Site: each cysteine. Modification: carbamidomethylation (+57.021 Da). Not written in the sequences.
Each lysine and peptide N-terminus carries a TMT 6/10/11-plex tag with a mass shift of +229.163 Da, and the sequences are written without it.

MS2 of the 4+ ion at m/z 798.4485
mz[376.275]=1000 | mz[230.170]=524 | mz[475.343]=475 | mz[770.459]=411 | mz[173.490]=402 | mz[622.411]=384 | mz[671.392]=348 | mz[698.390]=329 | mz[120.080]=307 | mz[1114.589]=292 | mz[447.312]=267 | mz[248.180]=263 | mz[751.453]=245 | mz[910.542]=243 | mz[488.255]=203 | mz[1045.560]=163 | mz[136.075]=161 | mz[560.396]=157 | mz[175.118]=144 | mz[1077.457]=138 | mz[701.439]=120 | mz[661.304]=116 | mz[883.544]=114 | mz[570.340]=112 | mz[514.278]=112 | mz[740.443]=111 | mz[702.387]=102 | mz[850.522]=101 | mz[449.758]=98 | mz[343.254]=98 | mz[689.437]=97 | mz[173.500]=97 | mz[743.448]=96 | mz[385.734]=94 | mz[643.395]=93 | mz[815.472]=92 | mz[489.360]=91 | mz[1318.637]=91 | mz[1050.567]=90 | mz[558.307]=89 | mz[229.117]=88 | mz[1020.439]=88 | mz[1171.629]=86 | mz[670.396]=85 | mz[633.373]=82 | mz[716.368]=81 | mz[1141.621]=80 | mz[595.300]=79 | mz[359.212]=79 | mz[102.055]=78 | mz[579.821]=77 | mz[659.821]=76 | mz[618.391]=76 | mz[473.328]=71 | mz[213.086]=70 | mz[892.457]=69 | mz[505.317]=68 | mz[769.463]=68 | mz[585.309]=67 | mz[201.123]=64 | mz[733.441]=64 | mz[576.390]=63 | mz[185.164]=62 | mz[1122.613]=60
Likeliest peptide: EEPIVIPDKPYTEEEIVEFVK
Est. probability: 0.99
Modifications: only the fixed ones
Mass error: -0.6 ppm
Bonds covered: 13 of 20
Cleavage: one end was not made by the enzyme
Peak assignments:
376.275	y1
230.170	intact tag
475.343	y2
622.411	y3
698.390	b4
120.080	immonium F
1114.589	b15++
751.453	y4
910.542	b6
488.255	b2
136.075	immonium Y
570.340	internal PDK
740.443	b9++
850.522	y5
229.117	internal VE
670.396	a4
359.212	b1
102.055	immonium E
213.086	internal PD
585.309	b3
201.123	internal VE-CO
733.441	y4-H2O
1122.613	b8

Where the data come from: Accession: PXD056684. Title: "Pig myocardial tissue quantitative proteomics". Sample origin: Sus scrofa domesticus. Sample details: strain: Large White; material: myocardial tissue. Enzyme used for proteolysis: trypsin. Fragmentation by HCD; spectra measured on Orbitrap Fusion.